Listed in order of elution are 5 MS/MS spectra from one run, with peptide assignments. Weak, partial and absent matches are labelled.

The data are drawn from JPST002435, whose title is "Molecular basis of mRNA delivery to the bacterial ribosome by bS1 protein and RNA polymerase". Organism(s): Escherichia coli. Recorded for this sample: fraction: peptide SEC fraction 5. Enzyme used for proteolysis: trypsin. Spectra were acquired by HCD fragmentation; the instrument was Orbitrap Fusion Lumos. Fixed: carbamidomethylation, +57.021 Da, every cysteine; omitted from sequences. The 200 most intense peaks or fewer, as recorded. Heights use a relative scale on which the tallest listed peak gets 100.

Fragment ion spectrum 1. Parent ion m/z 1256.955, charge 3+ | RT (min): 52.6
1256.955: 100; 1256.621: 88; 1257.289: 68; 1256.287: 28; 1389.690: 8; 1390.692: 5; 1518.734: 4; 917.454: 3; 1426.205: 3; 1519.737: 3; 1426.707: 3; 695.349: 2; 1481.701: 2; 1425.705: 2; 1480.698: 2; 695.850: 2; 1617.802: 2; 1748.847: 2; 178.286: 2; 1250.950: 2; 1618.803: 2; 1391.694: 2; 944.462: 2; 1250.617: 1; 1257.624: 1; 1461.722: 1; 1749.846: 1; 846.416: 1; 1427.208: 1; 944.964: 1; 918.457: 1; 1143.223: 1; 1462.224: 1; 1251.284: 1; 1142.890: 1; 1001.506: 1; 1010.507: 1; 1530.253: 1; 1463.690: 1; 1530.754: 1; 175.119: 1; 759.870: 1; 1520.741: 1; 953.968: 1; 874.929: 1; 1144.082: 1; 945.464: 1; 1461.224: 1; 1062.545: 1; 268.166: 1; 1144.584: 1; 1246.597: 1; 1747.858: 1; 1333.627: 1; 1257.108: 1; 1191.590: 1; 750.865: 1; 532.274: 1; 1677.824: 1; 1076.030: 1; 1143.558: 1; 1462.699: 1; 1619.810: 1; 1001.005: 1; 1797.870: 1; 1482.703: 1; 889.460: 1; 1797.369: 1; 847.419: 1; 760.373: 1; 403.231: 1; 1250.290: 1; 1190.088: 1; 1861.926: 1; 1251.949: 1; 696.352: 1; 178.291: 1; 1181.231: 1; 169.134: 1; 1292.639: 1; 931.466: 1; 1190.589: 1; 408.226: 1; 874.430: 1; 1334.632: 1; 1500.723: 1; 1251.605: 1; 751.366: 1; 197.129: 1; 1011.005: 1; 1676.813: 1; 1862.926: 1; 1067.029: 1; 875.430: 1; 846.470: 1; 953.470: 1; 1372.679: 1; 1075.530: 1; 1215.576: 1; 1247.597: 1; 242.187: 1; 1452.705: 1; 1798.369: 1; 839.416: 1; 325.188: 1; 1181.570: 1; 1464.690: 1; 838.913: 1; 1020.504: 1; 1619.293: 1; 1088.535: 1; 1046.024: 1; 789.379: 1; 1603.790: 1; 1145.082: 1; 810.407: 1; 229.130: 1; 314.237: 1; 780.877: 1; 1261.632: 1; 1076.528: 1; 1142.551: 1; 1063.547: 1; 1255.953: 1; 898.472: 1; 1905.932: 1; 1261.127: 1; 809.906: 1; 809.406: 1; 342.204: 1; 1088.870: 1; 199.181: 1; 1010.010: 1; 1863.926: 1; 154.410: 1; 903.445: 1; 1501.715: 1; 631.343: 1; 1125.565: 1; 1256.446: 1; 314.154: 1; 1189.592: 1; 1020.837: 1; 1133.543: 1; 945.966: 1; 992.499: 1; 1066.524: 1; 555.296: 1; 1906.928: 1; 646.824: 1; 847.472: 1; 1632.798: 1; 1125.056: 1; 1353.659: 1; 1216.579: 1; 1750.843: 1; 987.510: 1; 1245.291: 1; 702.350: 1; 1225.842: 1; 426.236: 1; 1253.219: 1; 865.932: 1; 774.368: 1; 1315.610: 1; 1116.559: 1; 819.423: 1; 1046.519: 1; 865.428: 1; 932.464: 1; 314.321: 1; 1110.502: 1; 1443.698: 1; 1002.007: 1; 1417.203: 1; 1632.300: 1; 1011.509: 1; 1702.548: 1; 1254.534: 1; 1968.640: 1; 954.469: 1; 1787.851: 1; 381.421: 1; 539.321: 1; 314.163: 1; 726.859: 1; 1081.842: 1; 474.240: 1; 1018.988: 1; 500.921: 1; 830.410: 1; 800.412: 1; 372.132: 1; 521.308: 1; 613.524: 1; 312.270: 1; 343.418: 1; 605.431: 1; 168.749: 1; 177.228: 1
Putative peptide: LIDYGFHAPTMSFPVAGTLMVEPTESESKVELDR isolated at M+2
Reliability: 99%
Other candidates: -
Modified residues: none; Molecular formula: C168H260N40O54S2; Bonds covered: 22 of 33; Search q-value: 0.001; Residues whose order the peaks leave open: L1-D3, Y4-H7, P9-M11, G17-T18, S26-E27, S28-K29, L32-D33
Peaks accounted for: 169.134: int(PV-CO), 175.119: y1, 197.129: int(PV), 199.181: a2, 268.166: int(PVA), 325.188: int(PVAG), 342.204: b3, 403.231: y3, 426.236: int(PVAGT), 532.274: y4, 539.321: int(PVAGTL), 631.343: y5, 646.824: y11(2+), 695.349: y12(2+), 695.850: y12(2+) iso1, 696.352: y12(2+) iso2, 750.865: y13-H2O(2+), 751.366: y13-H2O(2+) iso1, 759.870: y13(2+), 760.373: y13(2+) iso1, 789.379: b14(2+), 809.406: y14(2+), 809.906: y14(2+) iso1, 810.407: y14(2+) iso2, 838.913: b15(2+), 839.416: b15(2+) iso1, 846.416: b7, 846.470: y7, 847.419: b7 iso1, 847.472: y7 iso1, 865.428: b16-H2O(2+), 865.932: b16-H2O(2+) iso1, 874.430: b16(2+), 874.929: y15(2+), 875.430: y15(2+) iso1, 889.460: a8, 917.454: b8, 918.457: b8 iso1, 931.466: y16(2+), 944.462: b18-H2O(2+), 944.964: b18-H2O(2+) iso1, 945.464: b18-H2O(2+) iso2, 945.966: b18-H2O(2+) iso3, 953.470: b18(2+), 953.968: b18(2+) iso1, 954.469: b18(2+) iso2, 1001.005: b19-H2O(2+), 1001.506: y18-H2O(2+), 1002.007: y18-H2O(2+) iso1, 1010.010: b19(2+), 1010.507: y18(2+), 1011.005: y18(2+) iso1, 1011.509: y18(2+) iso2, 1046.024: y19(2+), 1046.519: y19(2+) iso1, 1062.545: y9, 1063.547: y9 iso1, 1066.524: b20-H2O(2+), 1067.029: b20-H2O(2+) iso1, 1075.530: b20(2+), 1076.030: b20(2+) iso1, 1076.528: b20(2+) iso2, 1125.056: b21(2+), 1125.565: b21(2+) iso1, 1142.551: y31(3+), 1142.890: y31(3+) iso1, 1143.223: y31(3+) iso2, 1143.558: y31(3+) iso3, 1144.082: y21(2+), 1144.584: y21(2+) iso1, 1145.082: y21(2+) iso2, 1189.592: b22(2+), 1190.088: b22(2+) iso1, 1190.589: b22(2+) iso2, 1191.590: y10, 1246.597: b11, 1247.597: b11 iso1, 1250.290: p-H2O(3+), 1250.617: p-NH3(3+), 1250.950: p-NH3(3+) iso1, 1251.284: p-NH3(3+) iso2, 1256.287: p(3+), 1256.621: p(3+) iso1, 1256.955: p(3+) iso2, 1257.289: p(3+) iso3, 1261.127: y23(2+), 1261.632: y23(2+) iso1, 1292.639: y11, 1315.610: b12-H2O, 1333.627: b12, 1334.632: b12 iso1, 1389.690: y12, 1390.692: y12 iso1, 1391.694: y12 iso2, 1425.705: y26(2+), 1426.205: y26(2+) iso1, 1426.707: y26(2+) iso2, 1427.208: y26(2+) iso3, 1452.705: y27-NH3(2+), 1461.224: y27(2+), 1461.722: y27(2+) iso1, 1462.224: y27(2+) iso2, 1462.699: b13-H2O, 1463.690: b13-H2O iso1, 1464.690: b13-H2O iso2, 1480.698: b13, 1481.701: b13 iso1, 1482.703: b13 iso2, 1500.723: y13-H2O, 1501.715: y13-H2O iso1, 1518.734: y13, 1519.737: y13 iso1, 1520.741: y13 iso2, 1617.802: y14, 1618.803: y14 iso1, 1619.810: y14 iso2, 1676.813: b15, 1677.824: b15 iso1, 1747.858: b16, 1748.847: y15, 1749.846: y15 iso1, 1750.843: y15 iso2, 1787.851: b33-H2O(2+), 1861.926: y16, 1862.926: y16 iso1, 1863.926: y16 iso2, 1905.932: b18, 1906.928: b18 iso1

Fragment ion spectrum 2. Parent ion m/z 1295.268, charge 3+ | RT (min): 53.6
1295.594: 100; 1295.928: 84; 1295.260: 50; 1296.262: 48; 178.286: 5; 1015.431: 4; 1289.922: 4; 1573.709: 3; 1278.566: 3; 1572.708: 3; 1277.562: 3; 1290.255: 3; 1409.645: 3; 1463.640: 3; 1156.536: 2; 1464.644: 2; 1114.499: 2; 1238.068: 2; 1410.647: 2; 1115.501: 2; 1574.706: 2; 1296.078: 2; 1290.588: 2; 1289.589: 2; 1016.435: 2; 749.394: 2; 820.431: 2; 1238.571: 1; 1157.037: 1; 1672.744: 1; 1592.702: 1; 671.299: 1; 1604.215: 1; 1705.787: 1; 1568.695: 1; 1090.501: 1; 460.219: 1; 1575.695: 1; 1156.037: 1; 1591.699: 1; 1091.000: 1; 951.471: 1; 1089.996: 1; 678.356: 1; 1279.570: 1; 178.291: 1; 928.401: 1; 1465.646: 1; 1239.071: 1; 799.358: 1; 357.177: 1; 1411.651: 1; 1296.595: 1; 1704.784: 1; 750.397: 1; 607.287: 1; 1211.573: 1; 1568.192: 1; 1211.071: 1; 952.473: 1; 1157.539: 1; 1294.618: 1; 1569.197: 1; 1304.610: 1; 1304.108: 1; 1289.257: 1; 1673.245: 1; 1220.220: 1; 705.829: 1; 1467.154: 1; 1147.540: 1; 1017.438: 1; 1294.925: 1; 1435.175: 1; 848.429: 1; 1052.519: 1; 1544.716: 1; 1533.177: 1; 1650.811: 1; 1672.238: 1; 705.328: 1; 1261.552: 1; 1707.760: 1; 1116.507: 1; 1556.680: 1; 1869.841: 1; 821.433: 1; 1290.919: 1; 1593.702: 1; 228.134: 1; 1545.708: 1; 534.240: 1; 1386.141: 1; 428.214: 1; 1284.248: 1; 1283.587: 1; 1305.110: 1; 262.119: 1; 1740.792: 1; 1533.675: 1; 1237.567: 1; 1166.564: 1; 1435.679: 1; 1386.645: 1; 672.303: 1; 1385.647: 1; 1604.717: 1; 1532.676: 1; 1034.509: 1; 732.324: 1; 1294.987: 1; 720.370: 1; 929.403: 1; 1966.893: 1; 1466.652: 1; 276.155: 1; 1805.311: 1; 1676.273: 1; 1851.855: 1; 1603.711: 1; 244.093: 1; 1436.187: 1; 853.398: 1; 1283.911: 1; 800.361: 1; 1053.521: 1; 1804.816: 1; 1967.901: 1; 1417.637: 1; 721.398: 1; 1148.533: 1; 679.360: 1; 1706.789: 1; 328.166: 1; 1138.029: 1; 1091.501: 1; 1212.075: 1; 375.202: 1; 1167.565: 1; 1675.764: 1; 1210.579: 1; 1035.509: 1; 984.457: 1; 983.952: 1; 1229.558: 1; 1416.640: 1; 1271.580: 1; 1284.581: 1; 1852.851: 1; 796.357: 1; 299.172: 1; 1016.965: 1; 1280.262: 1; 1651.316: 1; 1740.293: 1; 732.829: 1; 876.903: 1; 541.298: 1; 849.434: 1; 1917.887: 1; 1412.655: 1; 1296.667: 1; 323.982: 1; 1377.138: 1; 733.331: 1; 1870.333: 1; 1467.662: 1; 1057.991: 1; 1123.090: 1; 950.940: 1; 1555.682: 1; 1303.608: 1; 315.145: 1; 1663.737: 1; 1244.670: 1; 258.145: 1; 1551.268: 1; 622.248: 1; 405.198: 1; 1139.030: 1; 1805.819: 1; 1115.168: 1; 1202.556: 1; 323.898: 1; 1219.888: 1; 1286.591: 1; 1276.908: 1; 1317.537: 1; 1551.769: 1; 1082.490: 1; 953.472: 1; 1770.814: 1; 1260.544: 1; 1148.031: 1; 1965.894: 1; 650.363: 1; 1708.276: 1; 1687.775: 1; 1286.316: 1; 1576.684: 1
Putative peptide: INELAHAAMTNQDYPTFN[Deamidated]FLQWYVSEQHEEEK
Reliability: 95%
Other candidates: -
Modified residues: deamidation on N18; Molecular formula: C174H247N43O57S; Bonds covered: 27 of 31; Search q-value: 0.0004; Residues whose order the peaks leave open: I1-N2, Q12-D13, P15-T16, E31-K32
Peaks accounted for: 228.134: b2, 244.093: int(NE), 258.145: y2-H2O, 276.155: y2, 315.145: int(QW), 357.177: b3, 375.202: b7(2+), 405.198: y3, 428.214: int(NELA), 534.240: y4, 541.298: b5, 650.363: a6, 671.299: y5, 672.303: y5 iso1, 678.356: b6, 679.360: b6 iso1, 705.328: b13(2+), 705.829: b13(2+) iso1, 721.398: a7, 732.324: y11(2+), 732.829: y11(2+) iso1, 733.331: y11(2+) iso2, 749.394: b7, 750.397: b7 iso1, 796.357: y12(2+), 799.358: y6, 800.361: y6 iso1, 820.431: b8, 821.433: b8 iso1, 876.903: b16-H2O(2+), 928.401: y7, 929.403: y7 iso1, 950.940: b17-NH3(2+), 951.471: b9, 952.473: b9 iso1, 953.472: b9 iso2, 983.952: y15(2+), 984.457: y15(2+) iso1, 1015.431: y8, 1016.435: y8 iso1, 1016.965: b18(2+), 1017.438: y8 iso2, 1034.509: b10-H2O, 1035.509: b10-H2O iso1, 1052.519: b10, 1053.521: b10 iso1, 1114.499: y9, 1115.501: y9 iso1, 1116.507: y9 iso2, 1138.029: b20-H2O(2+), 1156.536: y18(2+), 1157.037: y18(2+) iso1, 1157.539: y18(2+) iso2, 1166.564: b11, 1167.565: b11 iso1, 1202.556: b21-NH3(2+), 1211.071: b21(2+), 1211.573: b21(2+) iso1, 1212.075: b21(2+) iso2, 1229.558: y19-NH3(2+), 1238.068: y19(2+), 1238.571: y19(2+) iso1, 1239.071: y19(2+) iso2, 1260.544: y10-NH3, 1277.562: y10, 1278.566: y10 iso1, 1279.570: y10 iso2, 1289.257: p-H2O(3+), 1289.589: p-NH3(3+), 1289.922: p-NH3(3+) iso1, 1290.255: p-NH3(3+) iso2, 1290.588: p-NH3(3+) iso3, 1295.260: p(3+), 1295.594: p(3+) iso1, 1295.928: p(3+) iso2, 1296.262: p(3+) iso3, 1304.108: b22(2+), 1304.610: b22(2+) iso1, 1305.110: b22(2+) iso2, 1377.138: b23-NH3(2+), 1385.647: b23(2+), 1386.141: b23(2+) iso1, 1386.645: b23(2+) iso2, 1409.645: b13, 1410.647: b13 iso1, 1411.651: b13 iso2, 1412.655: b13 iso3, 1416.640: y22(2+), 1435.175: b24(2+), 1435.679: b24(2+) iso1, 1436.187: b24(2+) iso2, 1463.640: y11, 1464.644: y11 iso1, 1465.646: y11 iso2, 1466.652: y11 iso3, 1532.676: y24(2+), 1533.177: y24(2+) iso1, 1533.675: y24(2+) iso2, 1544.716: a14, 1545.708: a14 iso1, 1555.682: b14-NH3, 1556.680: b14-NH3 iso1, 1568.192: y25(2+), 1568.695: y25(2+) iso1, 1569.197: y25(2+) iso2, 1572.708: b14, 1573.709: y12-H2O, 1574.706: y12-H2O iso1, 1591.699: y12, 1592.702: y12 iso1, 1593.702: y12 iso2, 1603.711: y26(2+), 1604.215: y26(2+) iso1, 1604.717: y26(2+) iso2, 1663.737: y27-NH3(2+), 1672.238: y27(2+), 1672.744: y27(2+) iso1, 1673.245: y27(2+) iso2, 1675.764: b28(2+), 1676.273: b28(2+) iso1, 1687.775: y13-NH3, 1704.784: y13, 1705.787: y13 iso1, 1706.789: y13 iso2, 1707.760: y28(2+), 1708.276: y28(2+) iso1, 1740.293: b29(2+), 1740.792: b29(2+) iso1, 1770.814: b16, 1804.816: b30(2+), 1805.311: b30(2+) iso1, 1805.819: b30(2+) iso2, 1851.855: y14, 1852.851: y14 iso1, 1917.887: b17, 1966.893: y15, 1967.901: y15 iso1

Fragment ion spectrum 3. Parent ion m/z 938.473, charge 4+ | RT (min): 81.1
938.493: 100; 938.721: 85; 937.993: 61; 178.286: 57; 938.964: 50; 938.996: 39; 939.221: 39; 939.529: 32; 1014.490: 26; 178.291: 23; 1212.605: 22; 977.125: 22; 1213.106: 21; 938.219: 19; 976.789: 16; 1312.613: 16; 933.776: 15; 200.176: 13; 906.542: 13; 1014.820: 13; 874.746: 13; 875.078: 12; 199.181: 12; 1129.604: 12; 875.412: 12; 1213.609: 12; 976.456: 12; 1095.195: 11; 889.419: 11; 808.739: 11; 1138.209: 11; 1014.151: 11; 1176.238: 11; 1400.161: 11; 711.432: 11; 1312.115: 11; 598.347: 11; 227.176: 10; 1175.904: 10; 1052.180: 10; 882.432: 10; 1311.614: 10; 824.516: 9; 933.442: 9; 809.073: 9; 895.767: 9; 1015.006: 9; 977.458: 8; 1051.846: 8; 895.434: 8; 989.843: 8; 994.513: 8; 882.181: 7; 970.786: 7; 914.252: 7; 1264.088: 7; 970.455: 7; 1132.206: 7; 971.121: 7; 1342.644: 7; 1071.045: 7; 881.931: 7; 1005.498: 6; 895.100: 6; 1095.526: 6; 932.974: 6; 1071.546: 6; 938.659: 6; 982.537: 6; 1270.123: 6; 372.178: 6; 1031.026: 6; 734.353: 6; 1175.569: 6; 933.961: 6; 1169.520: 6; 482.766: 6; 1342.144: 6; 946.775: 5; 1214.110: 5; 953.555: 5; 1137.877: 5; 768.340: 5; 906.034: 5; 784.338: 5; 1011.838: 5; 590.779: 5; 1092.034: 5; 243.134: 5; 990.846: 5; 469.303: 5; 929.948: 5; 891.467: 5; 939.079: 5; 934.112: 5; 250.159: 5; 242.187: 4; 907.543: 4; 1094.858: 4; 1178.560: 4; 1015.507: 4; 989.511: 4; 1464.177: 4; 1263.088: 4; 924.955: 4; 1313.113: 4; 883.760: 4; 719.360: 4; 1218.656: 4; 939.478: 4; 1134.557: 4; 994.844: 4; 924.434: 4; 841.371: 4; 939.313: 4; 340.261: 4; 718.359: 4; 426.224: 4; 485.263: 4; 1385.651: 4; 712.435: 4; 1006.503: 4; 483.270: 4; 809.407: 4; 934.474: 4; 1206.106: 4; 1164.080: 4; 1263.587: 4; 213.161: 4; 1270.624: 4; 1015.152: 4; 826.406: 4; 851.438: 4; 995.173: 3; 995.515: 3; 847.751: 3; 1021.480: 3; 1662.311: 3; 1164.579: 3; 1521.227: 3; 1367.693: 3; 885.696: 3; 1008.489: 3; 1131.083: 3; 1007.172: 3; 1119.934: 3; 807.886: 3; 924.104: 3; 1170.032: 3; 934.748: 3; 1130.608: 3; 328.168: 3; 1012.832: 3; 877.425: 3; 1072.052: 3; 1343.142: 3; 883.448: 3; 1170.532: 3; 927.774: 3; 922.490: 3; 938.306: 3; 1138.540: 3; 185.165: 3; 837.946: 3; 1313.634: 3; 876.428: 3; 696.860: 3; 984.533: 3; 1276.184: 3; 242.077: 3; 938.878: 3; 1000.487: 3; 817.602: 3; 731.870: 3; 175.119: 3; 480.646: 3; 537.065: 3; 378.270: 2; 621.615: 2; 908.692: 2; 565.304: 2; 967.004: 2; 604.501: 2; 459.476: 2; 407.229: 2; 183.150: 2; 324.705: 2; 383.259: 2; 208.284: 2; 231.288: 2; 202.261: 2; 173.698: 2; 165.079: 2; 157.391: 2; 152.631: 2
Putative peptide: unassigned

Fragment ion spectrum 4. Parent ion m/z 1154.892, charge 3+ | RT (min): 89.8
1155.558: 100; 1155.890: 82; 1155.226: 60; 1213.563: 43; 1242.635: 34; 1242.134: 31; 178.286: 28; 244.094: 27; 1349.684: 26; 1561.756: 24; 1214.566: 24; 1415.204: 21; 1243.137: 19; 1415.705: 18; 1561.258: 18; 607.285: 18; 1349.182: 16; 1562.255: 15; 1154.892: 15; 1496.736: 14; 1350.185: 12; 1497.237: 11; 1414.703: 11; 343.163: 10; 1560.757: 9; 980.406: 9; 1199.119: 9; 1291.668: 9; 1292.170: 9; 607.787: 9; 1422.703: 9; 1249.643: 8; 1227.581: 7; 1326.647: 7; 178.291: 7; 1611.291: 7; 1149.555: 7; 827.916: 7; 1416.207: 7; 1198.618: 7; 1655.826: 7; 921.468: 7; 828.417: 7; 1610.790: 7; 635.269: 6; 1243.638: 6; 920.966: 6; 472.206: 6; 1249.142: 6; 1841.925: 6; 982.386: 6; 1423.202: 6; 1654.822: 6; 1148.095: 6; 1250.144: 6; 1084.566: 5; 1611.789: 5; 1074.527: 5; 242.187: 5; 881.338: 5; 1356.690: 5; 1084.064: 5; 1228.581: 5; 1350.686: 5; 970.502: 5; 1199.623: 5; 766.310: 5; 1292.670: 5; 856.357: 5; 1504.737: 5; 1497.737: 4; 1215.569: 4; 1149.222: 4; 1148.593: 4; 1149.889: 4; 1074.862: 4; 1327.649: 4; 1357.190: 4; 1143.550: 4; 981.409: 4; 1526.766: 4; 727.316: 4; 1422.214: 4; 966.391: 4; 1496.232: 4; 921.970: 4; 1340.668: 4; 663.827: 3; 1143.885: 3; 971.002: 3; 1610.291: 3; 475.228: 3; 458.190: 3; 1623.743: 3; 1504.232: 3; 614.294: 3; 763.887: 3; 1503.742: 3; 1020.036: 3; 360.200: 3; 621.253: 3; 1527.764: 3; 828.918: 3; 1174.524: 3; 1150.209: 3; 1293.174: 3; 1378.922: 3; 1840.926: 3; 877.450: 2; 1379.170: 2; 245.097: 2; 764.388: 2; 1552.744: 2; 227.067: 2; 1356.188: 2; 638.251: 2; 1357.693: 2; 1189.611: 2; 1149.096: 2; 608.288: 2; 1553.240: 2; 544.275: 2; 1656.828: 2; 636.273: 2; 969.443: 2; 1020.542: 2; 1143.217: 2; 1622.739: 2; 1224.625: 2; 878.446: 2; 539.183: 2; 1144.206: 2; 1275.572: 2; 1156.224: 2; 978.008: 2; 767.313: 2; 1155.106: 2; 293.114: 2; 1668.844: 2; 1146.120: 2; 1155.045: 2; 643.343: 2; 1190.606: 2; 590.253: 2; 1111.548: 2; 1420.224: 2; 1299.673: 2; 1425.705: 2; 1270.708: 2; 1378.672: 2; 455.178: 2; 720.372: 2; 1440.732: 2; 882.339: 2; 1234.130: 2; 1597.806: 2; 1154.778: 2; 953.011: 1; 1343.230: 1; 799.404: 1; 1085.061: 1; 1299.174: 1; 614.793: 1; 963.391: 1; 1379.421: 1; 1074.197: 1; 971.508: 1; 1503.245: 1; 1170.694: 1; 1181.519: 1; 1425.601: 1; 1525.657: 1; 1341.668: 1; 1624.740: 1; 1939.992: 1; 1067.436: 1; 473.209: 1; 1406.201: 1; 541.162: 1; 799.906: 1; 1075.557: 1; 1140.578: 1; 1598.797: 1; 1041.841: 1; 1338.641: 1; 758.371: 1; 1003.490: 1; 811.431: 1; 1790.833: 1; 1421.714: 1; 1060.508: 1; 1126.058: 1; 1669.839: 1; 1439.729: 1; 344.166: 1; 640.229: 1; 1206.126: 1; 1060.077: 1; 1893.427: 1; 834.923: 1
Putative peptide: no peptide assigned

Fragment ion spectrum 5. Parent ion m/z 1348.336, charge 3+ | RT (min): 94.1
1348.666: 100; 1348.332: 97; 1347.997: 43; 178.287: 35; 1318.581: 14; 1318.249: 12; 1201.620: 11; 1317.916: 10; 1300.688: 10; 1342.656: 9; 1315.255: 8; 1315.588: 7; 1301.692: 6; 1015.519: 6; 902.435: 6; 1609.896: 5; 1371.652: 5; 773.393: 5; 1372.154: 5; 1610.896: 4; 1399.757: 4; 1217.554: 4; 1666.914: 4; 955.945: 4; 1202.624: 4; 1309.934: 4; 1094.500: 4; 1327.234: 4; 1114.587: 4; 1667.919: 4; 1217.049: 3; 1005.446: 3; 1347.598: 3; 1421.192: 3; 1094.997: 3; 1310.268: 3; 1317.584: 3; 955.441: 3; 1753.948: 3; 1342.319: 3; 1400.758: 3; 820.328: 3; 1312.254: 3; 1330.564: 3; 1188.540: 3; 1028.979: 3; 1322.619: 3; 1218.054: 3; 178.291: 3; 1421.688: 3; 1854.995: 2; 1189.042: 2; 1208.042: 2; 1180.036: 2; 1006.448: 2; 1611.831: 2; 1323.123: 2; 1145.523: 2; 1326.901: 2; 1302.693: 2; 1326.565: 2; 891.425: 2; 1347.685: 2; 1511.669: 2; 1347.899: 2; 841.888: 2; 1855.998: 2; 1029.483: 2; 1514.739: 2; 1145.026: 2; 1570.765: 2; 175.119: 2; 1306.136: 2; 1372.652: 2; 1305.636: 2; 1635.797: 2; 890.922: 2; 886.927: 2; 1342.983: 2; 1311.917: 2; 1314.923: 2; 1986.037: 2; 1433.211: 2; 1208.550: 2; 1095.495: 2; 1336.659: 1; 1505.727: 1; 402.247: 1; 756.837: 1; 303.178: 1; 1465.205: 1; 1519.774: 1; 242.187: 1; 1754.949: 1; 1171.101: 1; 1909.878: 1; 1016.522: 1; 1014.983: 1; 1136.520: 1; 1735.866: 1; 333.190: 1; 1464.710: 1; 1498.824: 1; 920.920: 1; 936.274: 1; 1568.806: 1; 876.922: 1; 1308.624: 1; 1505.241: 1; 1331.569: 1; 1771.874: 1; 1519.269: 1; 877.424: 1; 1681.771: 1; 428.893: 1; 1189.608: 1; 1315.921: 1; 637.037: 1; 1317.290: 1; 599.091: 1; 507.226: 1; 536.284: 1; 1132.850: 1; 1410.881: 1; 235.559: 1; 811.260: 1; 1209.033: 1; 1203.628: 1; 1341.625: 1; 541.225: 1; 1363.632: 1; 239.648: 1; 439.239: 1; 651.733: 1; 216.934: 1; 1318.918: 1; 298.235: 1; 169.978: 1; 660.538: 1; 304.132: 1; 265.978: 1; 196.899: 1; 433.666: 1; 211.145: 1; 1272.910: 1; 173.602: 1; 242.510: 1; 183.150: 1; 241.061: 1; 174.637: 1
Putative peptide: GFYAEHDGKPFFDGLVEFMTSGPIVVSVLEGENAVQR isolated at M+1
Reliability: 99%
Other candidates: -
Modified residues: none; Molecular formula: C184H273N45O56S; Bonds covered: 21 of 36; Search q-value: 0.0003; Residues whose order the peaks leave open: G1-D7, G8-K9, P10-D13, G14-L15, P23-I24, G31-A34
Peaks accounted for: 175.119: y1, 183.150: int(PI-CO), 211.145: int(PI), 303.178: y2, 402.247: y3, 507.226: int(PFFD), 773.393: y7, 820.328: b7, 890.922: b16(2+), 891.425: b16(2+) iso1, 902.435: y8, 955.441: b17(2+), 955.945: b17(2+) iso1, 1005.446: b9, 1006.448: b9 iso1, 1015.519: y9, 1016.522: y9 iso1, 1028.979: b18(2+), 1029.483: b18(2+) iso1, 1094.500: b19(2+), 1094.997: b19(2+) iso1, 1095.495: b19(2+) iso2, 1114.587: y10, 1145.026: b20(2+), 1145.523: b20(2+) iso1, 1188.540: b21(2+), 1189.042: b21(2+) iso1, 1201.620: y11, 1202.624: y11 iso1, 1203.628: y11 iso2, 1208.042: b22-H2O(2+), 1208.550: b22-H2O(2+) iso1, 1217.049: b22(2+), 1217.554: b22(2+) iso1, 1218.054: b22(2+) iso2, 1300.688: y12, 1301.692: y12 iso1, 1302.693: y12 iso2, 1342.319: p-NH3(3+), 1342.656: p-NH3(3+) iso1, 1342.983: p-NH3(3+) iso2, 1347.997: p(3+), 1348.332: p(3+) iso1, 1348.666: p(3+) iso2, 1371.652: b25(2+), 1372.154: b25(2+) iso1, 1372.652: b25(2+) iso2, 1399.757: y13, 1400.758: y13 iso1, 1421.192: b26(2+), 1421.688: b26(2+) iso1, 1464.710: b27(2+), 1465.205: b27(2+) iso1, 1505.241: b28-H2O(2+), 1511.669: b13, 1519.269: y28(2+), 1519.774: y28(2+) iso1, 1609.896: y15, 1610.896: y15 iso1, 1611.831: y30(2+), 1666.914: y16, 1667.919: y16 iso1, 1681.771: b15, 1753.948: y17, 1754.949: y17 iso1, 1854.995: y18, 1855.998: y18 iso1, 1909.878: b17, 1986.037: y19